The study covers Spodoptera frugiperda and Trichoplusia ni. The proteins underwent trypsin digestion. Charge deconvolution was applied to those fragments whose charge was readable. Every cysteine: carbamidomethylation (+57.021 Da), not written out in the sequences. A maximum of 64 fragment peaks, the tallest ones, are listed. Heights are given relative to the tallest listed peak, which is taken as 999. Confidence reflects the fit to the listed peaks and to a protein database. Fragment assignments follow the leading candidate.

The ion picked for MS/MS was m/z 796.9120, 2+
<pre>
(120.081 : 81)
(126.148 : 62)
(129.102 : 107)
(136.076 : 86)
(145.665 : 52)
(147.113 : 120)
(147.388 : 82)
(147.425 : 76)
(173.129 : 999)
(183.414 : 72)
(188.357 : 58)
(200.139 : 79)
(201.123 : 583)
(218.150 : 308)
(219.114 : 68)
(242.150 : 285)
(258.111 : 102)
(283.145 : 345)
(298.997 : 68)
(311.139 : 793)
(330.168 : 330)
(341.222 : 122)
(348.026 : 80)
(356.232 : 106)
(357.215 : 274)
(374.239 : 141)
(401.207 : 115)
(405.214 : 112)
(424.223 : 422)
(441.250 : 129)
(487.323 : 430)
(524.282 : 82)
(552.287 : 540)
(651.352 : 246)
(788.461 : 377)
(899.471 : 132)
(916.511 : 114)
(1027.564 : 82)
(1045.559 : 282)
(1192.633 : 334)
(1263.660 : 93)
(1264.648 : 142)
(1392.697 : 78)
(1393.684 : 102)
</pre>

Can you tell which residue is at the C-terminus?
K = lysine.

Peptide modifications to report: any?
No, there is none to report.

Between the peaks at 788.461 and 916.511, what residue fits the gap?
Subtraction gives 128.050, which matches the residue mass of glutamine (Q) (128.059).

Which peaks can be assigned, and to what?
ion	m/z
imm F	120.081
y1-H2O+	129.102
y1+	147.113
a2+	173.129
y2-H2O+	200.139
b2+	201.123
y2+	218.150
int(AF)	219.114
int(EQ)	258.111
b3+	330.168
b4+	401.207
y7+	788.461
y8-NH3+	899.471
y8+	916.511
y9+	1045.559
y10+	1192.633
y11+	1263.660
y12+	1392.697

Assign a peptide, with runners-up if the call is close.
SIEAFEQSQELIAK (near certain, 99%)

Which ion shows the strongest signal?
What appears at m/z 173.129 is a2+, namely the first 2 residues (SI), charge 1+, minus CO.

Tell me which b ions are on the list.
b2, b3 and b4.